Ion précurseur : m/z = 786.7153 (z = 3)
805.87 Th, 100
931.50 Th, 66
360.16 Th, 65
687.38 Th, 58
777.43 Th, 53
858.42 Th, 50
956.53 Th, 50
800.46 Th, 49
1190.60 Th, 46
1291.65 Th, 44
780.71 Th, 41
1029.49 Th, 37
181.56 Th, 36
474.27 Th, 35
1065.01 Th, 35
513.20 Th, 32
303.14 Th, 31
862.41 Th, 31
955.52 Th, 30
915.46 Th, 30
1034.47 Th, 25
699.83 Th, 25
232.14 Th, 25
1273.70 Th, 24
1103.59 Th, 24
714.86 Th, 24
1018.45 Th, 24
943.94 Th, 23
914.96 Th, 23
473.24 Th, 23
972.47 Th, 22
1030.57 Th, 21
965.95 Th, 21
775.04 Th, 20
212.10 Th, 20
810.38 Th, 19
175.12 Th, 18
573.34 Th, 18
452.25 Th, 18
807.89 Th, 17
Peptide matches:
1. QTANDLTGEHTC[Carbamidomethyl]VMLNVLEGR, secure, 99%
Molecular formula: C96H160N30O35S2 | Monoisotopic mass: 2357.1104 Da | Backbone bonds with an ion: 17 of 20 | Source protein: RNA cytidine acetyltransferase (KRE33, P53914) | Residues: 749-769 | Species: Saccharomyces cerevisiae | Precursor neutral mass: 2357.124 Da | Stretches of unproven order: Q1-T2, G8-E9, L18-E19
Labelled peaks:
- 175.12: y1
- 212.10: b2-H2O
- 232.14: y2
- 474.27: y4
- 513.20: b5-NH3
- 573.34: y5
- 687.38: y6
- 714.86: y12^2
- 780.71: precursor-H2O^3
- 800.46: y7
- 807.89: y14^2
- 858.42: y15^2
- 914.96: y16^2
- 915.46: y16^2 M+1
- 931.50: y8
- 972.47: y17^2
- 1029.49: y18^2
- 1030.57: y9
- 1065.01: y19^2
- 1190.60: y10
- 1291.65: y11

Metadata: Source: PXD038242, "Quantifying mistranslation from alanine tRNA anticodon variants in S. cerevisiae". The sample was prepared from Saccharomyces cerevisiae. Experimental condition: material: cells; medium: medium lacking leucine and uracil. Digestion enzyme: trypsin. The fragmentation method was HCD, and the measurements were made on Orbitrap Eclipse.